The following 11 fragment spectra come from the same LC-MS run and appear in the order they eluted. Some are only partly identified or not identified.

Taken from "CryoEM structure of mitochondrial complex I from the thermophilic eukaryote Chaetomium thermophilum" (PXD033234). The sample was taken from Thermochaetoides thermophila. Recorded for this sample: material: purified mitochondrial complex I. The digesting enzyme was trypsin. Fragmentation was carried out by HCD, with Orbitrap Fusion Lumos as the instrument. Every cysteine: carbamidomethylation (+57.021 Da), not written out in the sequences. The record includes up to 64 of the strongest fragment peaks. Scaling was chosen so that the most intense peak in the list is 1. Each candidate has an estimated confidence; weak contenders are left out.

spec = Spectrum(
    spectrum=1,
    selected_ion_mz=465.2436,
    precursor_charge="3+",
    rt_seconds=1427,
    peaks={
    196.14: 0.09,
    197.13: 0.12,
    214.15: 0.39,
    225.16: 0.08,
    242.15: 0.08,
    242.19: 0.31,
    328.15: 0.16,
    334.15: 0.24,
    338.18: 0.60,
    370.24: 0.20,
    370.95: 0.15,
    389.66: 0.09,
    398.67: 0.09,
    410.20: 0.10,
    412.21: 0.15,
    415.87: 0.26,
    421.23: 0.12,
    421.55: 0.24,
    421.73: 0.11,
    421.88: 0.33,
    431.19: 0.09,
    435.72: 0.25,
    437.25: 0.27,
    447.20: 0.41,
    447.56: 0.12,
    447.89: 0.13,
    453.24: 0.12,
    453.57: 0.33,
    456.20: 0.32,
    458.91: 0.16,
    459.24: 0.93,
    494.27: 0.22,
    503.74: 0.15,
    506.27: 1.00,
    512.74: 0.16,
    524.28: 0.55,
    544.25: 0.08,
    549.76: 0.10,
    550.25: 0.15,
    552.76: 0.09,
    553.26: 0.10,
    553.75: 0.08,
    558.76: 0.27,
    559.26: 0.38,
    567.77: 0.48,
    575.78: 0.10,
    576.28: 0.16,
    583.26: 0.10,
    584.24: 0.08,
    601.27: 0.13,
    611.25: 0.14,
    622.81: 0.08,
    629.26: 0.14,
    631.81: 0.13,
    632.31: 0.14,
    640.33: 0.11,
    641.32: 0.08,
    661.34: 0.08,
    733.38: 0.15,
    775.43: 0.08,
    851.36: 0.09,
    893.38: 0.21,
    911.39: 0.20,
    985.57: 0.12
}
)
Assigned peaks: y2 +YR = 338.18 | y3 +V = 437.25 | y4 +S = 524.28 | y5 +H = 661.34 | y7 +PE[Cation:Al] = 911.39 | y7^2+ = 456.20 | y8^2+ +I = 512.74 | b2 +LK = 242.19 | b3 +Q = 370.24 | b6 +IPE[Cation:Al] = 733.38 | b7^2+ +H = 435.72 | y4-H2O = 506.27 | y6-H2O^2+ = 398.67 | y7-H2O = 893.38 | y7-H2O^2+ = 447.20 | y8-H2O^2+ = 503.74 | y9-H2O^2+ = 567.77 | y10-H2O^2+ = 631.81 | b2-NH3 = 225.16 | precursor-H2O^3+ = 459.24 | internal QI-CO = 214.15 | internal QI = 242.15 | y10-H2O^2+ isotope = 632.31
Sequence: LKQIPEHSVYR, carrying an aluminium ion in place of three protons (+23.958 Da) at an undetermined site
P(correct): 0.90
Protein match: NADH-ubiquinone oxidoreductase-like protein (CTHT_0029890, G0S8H4)

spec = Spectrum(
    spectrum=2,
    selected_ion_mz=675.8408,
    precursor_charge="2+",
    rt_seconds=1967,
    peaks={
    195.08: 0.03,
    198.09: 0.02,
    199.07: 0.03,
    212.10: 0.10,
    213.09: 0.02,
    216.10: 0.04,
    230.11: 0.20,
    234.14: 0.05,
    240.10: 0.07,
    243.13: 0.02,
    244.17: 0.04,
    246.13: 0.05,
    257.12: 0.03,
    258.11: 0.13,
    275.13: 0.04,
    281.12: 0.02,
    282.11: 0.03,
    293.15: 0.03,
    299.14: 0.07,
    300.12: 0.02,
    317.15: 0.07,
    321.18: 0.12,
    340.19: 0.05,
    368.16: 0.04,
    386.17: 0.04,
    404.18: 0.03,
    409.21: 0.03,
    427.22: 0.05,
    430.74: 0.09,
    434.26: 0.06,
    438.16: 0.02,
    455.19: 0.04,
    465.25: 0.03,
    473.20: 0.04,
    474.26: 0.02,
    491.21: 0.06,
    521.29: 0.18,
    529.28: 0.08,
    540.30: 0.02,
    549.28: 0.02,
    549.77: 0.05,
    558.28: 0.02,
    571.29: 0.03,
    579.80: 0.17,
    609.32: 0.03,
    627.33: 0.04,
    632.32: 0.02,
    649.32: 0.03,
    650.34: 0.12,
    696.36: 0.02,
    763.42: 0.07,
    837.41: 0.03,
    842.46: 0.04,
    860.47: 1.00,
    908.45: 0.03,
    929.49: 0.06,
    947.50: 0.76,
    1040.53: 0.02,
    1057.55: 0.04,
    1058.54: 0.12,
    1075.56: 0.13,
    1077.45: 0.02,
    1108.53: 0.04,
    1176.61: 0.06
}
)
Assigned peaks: y2 +SK = 234.14 | y3 +S = 321.18 | y4 +L = 434.26 | y5 +S = 521.29 | y6 +E = 650.34 | y7 +L = 763.42 | y8 +P = 860.47 | y8^2+ = 430.74 | y9 +S = 947.50 | y9^2+ = 474.26 | y10 +Q = 1075.56 | y11 +T = 1176.61 | y12^2+ +S = 632.32 | b4 = 404.18 | b5 +S = 491.21 | y8-H2O = 842.46 | y9-H2O = 929.49 | y9-H2O^2+ = 465.25 | y10-H2O = 1057.55 | y10-NH3 = 1058.54 | y10-H2O^2+ = 529.28 | y11-H2O^2+ = 579.80 | b3-H2O = 258.11 | b4-H2O = 386.17 | b5-H2O = 473.20 | internal QS-H2O = 198.09 | internal TQ-H2O = 212.10 | internal QS = 216.10 | internal TQ = 230.11 | internal LE = 243.13 | internal STQ-H2O = 299.14 | internal STQ = 317.15 | internal PLE = 340.19 | internal SPLE = 427.22 | internal PLESL = 540.30 | internal PLESLS = 627.33
Sequence: SSTQSPLESLSSK
P(correct): 0.99
Protein match: Putative cytochrome c oxidase assembly protein (CTHT_0043040, G0SAP7) | Termini: one end was not made by the enzyme

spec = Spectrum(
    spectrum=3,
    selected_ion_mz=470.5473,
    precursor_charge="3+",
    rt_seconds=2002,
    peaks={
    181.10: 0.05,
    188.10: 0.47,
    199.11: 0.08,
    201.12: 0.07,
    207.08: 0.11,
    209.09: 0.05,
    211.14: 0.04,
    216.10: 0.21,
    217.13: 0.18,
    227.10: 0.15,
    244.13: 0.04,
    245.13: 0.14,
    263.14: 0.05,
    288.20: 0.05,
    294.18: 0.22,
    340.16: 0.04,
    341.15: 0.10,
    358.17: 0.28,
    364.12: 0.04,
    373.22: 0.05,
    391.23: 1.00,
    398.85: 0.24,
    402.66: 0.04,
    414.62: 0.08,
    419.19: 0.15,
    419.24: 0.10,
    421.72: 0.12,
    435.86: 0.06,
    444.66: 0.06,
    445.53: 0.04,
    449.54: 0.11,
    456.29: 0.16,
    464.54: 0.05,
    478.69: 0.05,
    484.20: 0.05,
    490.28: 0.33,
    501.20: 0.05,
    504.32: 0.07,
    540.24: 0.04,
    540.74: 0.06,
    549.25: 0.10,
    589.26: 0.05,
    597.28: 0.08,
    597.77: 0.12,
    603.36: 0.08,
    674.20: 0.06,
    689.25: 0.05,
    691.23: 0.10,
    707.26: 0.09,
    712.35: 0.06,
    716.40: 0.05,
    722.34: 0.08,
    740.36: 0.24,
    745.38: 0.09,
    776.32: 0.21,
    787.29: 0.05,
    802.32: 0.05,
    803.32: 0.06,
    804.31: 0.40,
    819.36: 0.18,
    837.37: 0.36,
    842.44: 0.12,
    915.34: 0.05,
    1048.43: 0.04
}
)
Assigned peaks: y2 +FK = 294.18 | y3 +P = 391.23 | y4 +I = 504.32 | y6 +PD[Cation:Al] = 740.36 | y9^2+ +ENN = 549.25 | y10^2+ +P = 597.77 | y10^3+ = 398.85 | b2 +NT = 216.10 | y3-H2O = 373.22 | y6-H2O = 722.34 | y7-NH3 = 837.37 | y7-NH3^2+ = 419.19 | y9-H2O^2+ = 540.24 | y9-NH3^2+ = 540.74 | y10-NH3^2+ = 589.26 | a2 = 188.10 | precursor-H2O^3+ = 464.54 | internal PEN = 341.15 | internal PENNPD[Cation:Al] = 691.23
Sequence: NTPENNPDIPFK, carrying an aluminium ion in place of three protons (+23.958 Da) at an undetermined site
P(correct): 0.90
Protein match: Uncharacterized protein (CTHT_0052320, G0SDM6)

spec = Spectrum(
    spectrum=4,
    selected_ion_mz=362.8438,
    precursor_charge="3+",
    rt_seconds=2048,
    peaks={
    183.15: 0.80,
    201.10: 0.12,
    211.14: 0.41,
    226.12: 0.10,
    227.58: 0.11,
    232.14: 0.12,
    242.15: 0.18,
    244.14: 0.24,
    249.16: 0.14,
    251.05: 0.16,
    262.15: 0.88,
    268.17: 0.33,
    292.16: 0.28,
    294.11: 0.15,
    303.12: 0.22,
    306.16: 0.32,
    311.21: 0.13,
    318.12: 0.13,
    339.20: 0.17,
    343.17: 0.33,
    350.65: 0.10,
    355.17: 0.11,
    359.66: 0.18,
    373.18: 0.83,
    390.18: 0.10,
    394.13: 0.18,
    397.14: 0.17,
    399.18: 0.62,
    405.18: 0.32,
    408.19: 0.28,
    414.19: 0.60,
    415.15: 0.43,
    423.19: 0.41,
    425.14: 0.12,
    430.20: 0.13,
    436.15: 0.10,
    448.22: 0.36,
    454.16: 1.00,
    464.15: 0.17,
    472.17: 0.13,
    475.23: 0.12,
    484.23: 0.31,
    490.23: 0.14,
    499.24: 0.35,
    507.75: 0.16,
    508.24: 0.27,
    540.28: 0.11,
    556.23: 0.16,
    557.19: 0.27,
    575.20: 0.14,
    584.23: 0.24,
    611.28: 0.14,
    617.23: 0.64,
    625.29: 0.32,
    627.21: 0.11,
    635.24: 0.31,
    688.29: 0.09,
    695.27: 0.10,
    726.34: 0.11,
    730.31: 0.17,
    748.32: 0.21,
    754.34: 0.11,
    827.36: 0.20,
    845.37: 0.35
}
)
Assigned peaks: y2 +SR = 262.15 | y3 +E[Cation:Al] = 415.15 | y4 +G = 472.17 | y5 +Y = 635.24 | y5^2+ = 318.12 | y6 +L = 748.32 | y7 +P = 845.37 | y7^2+ = 423.19 | y9^2+ +GL = 508.24 | b3 +AGL = 242.15 | b4 +P = 339.20 | y2-H2O = 244.14 | y3-H2O = 397.14 | y4-H2O = 454.16 | y4-H2O^2+ = 227.58 | y5-H2O = 617.23 | y6-H2O = 730.31 | y7-H2O = 827.36 | y7-H2O^2+ = 414.19 | y9-H2O^2+ = 499.24 | a4 = 311.21 | internal LP-CO = 183.15 | internal LP = 211.14 | internal GLP = 268.17 | internal PLYGE[Cation:Al] = 584.23
Sequence: AGLPLYGESR plus an aluminium ion in place of three protons (+23.958 Da), site not determined
P(correct): 0.90
Protein match: NADH-ubiquinone oxidoreductase-like protein (CTHT_0011100, G0S0S8)

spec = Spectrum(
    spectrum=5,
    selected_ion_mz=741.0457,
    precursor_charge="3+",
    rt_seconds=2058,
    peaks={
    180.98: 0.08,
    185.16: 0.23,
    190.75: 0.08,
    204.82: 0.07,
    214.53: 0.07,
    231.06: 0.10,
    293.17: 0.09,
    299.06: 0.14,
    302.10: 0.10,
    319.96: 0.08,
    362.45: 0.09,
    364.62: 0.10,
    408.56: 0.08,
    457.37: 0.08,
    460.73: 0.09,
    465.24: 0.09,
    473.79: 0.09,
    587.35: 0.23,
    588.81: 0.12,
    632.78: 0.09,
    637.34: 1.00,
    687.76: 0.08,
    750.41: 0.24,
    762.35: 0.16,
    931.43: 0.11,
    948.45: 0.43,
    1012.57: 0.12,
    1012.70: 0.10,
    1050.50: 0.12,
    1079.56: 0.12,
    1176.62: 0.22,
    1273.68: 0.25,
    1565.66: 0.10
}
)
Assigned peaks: y5 = 587.35 | y6 +Y = 750.41 | y9 +TID = 1079.56 | y10 +P = 1176.62 | y10^2+ = 588.81 | y11 +P = 1273.68 | y11^2+ = 637.34 | b2 +N[Deamidated]D = 231.06 | b3 +A = 302.10 | b9 = 948.45 | b7-H2O = 762.35 | b9-NH3 = 931.43
Sequence: N[Deamidated]DAVNKHPAPPTIDYPLTTR
P(correct): 0.85
Protein match: Uncharacterized protein (CTHT_0013550, G0S1G8)

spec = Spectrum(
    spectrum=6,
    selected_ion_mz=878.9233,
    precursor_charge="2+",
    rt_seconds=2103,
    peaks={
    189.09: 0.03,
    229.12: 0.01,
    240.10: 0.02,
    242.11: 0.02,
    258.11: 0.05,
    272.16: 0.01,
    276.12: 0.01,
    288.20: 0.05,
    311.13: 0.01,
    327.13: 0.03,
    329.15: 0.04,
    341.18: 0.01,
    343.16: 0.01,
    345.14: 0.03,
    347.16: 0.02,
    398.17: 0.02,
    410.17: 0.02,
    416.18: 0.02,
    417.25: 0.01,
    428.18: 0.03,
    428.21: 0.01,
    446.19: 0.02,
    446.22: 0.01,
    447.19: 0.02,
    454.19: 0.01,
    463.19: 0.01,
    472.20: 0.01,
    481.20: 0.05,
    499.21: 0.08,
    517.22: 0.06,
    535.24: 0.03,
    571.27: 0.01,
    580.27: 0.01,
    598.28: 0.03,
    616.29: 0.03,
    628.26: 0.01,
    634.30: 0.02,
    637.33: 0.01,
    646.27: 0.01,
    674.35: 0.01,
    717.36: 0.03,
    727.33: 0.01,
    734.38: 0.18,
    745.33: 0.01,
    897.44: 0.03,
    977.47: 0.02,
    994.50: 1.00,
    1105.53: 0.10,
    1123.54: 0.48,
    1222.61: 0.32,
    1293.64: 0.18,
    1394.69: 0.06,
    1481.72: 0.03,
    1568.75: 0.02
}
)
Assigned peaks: y2 +LR = 288.20 | y3 +E = 417.25 | y5 +GY = 637.33 | y6 +P = 734.38 | y7 +Y = 897.44 | y8 +P = 994.50 | y9 +E = 1123.54 | y10 +V = 1222.61 | y11 +A = 1293.64 | y12 +T = 1394.69 | y13 +S = 1481.72 | y14 +S = 1568.75 | b2 +TS = 189.09 | b3 +S = 276.12 | b6 +STA = 535.24 | b7 +V = 634.30 | y6-NH3 = 717.36 | y8-NH3 = 977.47 | y9-H2O = 1105.53 | b3-H2O = 258.11 | b4-H2O = 345.14 | b5-H2O = 446.19 | b6-H2O = 517.22 | b7-H2O = 616.29 | b8-H2O = 745.33 | internal VE = 229.12 | internal TAV = 272.16 | internal SSTA = 347.16 | internal PGYE = 447.19 | internal YPGY = 481.20
Sequence: TSSSTAVEPYPGYELR
P(correct): 0.99
Protein match: NADH-ubiquinone oxidoreductase-like protein (CTHT_0046020, G0S9I6) | Termini: one end was not made by the enzyme

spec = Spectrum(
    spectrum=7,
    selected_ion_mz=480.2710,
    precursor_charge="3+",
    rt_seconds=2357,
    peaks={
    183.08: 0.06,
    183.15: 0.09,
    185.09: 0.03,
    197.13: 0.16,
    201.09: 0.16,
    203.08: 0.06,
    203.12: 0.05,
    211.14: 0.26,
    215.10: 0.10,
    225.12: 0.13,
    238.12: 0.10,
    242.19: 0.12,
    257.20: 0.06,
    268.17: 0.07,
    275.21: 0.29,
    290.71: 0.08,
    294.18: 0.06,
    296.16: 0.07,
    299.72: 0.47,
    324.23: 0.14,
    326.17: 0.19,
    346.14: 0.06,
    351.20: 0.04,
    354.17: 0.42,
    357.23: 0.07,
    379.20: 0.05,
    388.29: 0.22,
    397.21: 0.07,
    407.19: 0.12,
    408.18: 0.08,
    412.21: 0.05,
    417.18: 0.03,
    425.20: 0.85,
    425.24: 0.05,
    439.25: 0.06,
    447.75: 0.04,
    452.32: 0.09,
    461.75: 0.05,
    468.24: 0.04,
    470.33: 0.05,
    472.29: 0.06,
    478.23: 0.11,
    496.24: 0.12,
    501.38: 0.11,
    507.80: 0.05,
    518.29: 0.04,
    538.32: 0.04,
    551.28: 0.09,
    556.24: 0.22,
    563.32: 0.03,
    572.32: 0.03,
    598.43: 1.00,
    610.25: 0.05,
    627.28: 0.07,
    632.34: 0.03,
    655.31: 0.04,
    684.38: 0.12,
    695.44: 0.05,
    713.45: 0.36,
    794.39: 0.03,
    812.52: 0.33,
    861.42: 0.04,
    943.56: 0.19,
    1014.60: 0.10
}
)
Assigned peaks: y2 +KK = 275.21 | y3 +I = 388.29 | y4 +L = 501.38 | y5 +P = 598.43 | y5^2+ = 299.72 | y6 +D = 713.45 | y6^2+ = 357.23 | y7 +V = 812.52 | y8 +M = 943.56 | y8^2+ = 472.29 | y9 +A = 1014.60 | y9^2+ = 507.80 | y10^2+ +E = 572.32 | y12^2+ +Q[Ammonia-loss]L = 684.38 | b2 +AQ[Ammonia-loss] = 183.08 | b3 +L = 296.16 | b4 +E = 425.20 | b5 +A = 496.24 | b6 +M = 627.28 | y2-H2O = 257.20 | y6-H2O = 695.44 | y10-H2O^2+ = 563.32 | b4-H2O = 407.19 | b4-NH3 = 408.18 | b5-H2O = 478.23 | b6-NH3 = 610.25 | a3 = 268.17 | a4 = 397.21 | a5 = 468.24 | internal PL-CO = 183.15 | internal Q[Ammonia-loss]L-CO = 197.13 | internal EA = 201.09 | internal AM = 203.08 | internal PL = 211.14 | internal VD = 215.10 | internal Q[Ammonia-loss]L = 225.12 | internal IK = 242.19 | internal PLI = 324.23 | internal DPL = 326.17 | internal MVD = 346.14 | internal Q[Ammonia-loss]LE = 354.17 | internal AMVD = 417.18 | internal VDPL = 425.24 | internal DPLI = 439.25 | internal PLIK = 452.32
Sequence: AQ[Ammonia-loss]LEAMVDPLIKK
P(correct): 0.75

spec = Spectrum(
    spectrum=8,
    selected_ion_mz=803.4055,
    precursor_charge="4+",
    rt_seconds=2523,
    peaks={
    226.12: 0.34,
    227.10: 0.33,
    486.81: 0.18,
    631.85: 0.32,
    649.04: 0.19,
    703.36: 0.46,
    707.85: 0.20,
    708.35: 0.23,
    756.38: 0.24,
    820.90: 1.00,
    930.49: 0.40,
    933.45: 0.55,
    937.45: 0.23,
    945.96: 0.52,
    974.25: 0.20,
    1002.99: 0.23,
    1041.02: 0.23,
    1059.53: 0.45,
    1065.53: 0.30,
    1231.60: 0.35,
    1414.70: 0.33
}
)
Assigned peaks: y6 = 703.36 | y8 +QV = 930.49 | y9 +E = 1059.53 | y11 +TA = 1231.60 | b12 = 1414.70 | b12^2+ = 707.85 | b13^2+ +P = 756.38 | b14^2+ +E = 820.90 | b16^2+ +PQ = 933.45 | internal PQ = 226.12 | internal EP = 227.10 | b12^2+ isotope = 708.35
Sequence: DVKDTVGRVEWEPEPQLTAEQVAELENK at M+1
P(correct): 0.90
Protein match: NADH-ubiquinone oxidoreductase-like protein (CTHT_0029890, G0S8H4)

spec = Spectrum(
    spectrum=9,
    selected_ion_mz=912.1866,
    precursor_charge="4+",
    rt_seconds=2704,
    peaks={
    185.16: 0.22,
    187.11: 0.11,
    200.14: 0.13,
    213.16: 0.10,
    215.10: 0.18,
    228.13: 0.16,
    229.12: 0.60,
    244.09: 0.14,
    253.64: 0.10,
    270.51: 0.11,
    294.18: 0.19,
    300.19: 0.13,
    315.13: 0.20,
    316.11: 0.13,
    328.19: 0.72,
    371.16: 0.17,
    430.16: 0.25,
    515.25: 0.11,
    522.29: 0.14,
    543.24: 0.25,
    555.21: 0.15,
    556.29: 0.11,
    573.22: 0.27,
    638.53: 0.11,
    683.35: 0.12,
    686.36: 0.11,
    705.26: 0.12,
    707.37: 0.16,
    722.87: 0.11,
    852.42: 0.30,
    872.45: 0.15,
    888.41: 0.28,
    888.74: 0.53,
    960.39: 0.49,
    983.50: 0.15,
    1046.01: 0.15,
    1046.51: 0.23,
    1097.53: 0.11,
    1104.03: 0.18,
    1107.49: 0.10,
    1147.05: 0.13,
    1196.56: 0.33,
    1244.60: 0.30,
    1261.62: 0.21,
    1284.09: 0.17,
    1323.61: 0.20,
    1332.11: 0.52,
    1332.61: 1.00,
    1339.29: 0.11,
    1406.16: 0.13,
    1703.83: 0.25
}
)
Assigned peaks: y2 +FK = 294.18 | y4 +EV = 522.29 | y6 +GQ = 707.37 | y9 +EFN = 1097.53 | y10 +F = 1244.60 | y14 = 1703.83 | y14^2+ = 852.42 | y18^2+ = 1046.01 | y20^2+ +SN[Deamidated] = 1147.05 | y24^2+ = 1332.11 | y24^3+ = 888.41 | b2 +ID = 229.12 | b3 +V = 328.19 | b5 +LD = 556.29 | b9 = 983.50 | y24-NH3^2+ = 1323.61 | a3 = 300.19 | internal AEN = 315.13 | internal DAE = 316.11 | internal PSAD = 371.16 | internal DAEN = 430.16 | internal PSADSN[Deamidated] = 573.22 | y24^3+ isotope = 888.74 | y18^2+ isotope = 1046.51 | y24^2+ isotope = 1332.61
Sequence: IDVLDAENLPSADSN[Deamidated]GKSDPYAKFEFNGQEVFK
P(correct): 0.90
Protein match: Putative lipid-binding protein (CTHT_0056130, G0SC68)

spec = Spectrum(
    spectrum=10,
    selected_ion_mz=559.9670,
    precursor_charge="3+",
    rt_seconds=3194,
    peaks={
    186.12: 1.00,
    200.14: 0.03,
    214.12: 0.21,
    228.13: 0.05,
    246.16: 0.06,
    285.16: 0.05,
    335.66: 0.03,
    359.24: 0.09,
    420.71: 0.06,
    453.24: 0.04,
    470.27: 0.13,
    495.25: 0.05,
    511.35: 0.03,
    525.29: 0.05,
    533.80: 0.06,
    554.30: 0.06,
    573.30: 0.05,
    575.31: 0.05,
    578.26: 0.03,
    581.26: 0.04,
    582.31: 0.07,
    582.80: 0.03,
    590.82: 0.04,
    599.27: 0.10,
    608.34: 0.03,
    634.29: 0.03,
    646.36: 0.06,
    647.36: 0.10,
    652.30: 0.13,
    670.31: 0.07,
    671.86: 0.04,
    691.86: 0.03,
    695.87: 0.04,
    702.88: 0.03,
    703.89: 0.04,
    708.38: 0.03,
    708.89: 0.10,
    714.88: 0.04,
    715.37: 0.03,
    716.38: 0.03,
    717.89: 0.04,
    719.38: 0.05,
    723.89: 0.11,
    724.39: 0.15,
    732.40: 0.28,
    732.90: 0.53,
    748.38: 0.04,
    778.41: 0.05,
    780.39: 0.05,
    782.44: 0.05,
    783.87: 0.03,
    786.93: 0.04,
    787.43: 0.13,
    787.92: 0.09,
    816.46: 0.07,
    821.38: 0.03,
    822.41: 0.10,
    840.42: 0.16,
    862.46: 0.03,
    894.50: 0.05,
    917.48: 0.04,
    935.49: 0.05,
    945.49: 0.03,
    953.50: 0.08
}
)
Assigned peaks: y2 +AR = 246.16 | y3 +L = 359.24 | y5 +SE[Cation:Al] = 599.27 | y6 +A = 670.31 | y6^2+ = 335.66 | y8 +GI = 840.42 | y8^2+ = 420.71 | y9 +L = 953.50 | y10^2+ +I = 533.80 | y11^2+ +N = 590.82 | y12^2+ +L = 647.36 | y14^2+ +GN = 732.90 | y15^2+ +V = 782.44 | b2 +NV = 214.12 | y5-H2O = 581.26 | y6-H2O = 652.30 | y8-H2O = 822.41 | y9-H2O = 935.49 | y10-NH3^2+ = 525.29 | y11-NH3^2+ = 582.31 | y13-NH3^2+ = 695.87 | y14-H2O^2+ = 723.89 | y14-NH3^2+ = 724.39 | b7-NH3 = 708.38 | a2 = 186.12 | precursor-NH3^3+ = 554.30 | internal NL-CO = 200.14 | internal NL = 228.13 | internal GNL = 285.16
Sequence: NVGNLNILGIASELAR with an aluminium ion in place of three protons (+23.958 Da) (unlocalised)
P(correct): 0.90
Protein match: Dihydrolipoamide acetyltransferase component of pyruvate dehydrogenase complex (CTHT_0009610, G0S0D3)

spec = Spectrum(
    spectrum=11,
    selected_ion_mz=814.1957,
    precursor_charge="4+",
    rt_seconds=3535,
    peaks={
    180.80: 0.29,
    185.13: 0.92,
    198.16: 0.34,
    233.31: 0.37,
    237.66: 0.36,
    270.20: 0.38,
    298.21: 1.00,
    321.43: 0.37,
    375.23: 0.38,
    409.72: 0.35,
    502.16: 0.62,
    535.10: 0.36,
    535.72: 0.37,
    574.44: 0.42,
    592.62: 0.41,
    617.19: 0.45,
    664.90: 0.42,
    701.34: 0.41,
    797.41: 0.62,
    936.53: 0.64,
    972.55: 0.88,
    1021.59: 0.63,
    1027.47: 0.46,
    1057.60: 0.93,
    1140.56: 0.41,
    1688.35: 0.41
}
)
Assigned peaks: y17^2+ = 936.53 | y19^2+ +VA = 1021.59 | b2 +AL = 185.13 | b3 +I = 298.21 | b9 = 1027.47 | b10 +I = 1140.56 | internal DPEC = 502.16
Sequence: ALIIDPECDIAVATMAQLLLQQGKVTEALK at M+1
P(correct): 0.60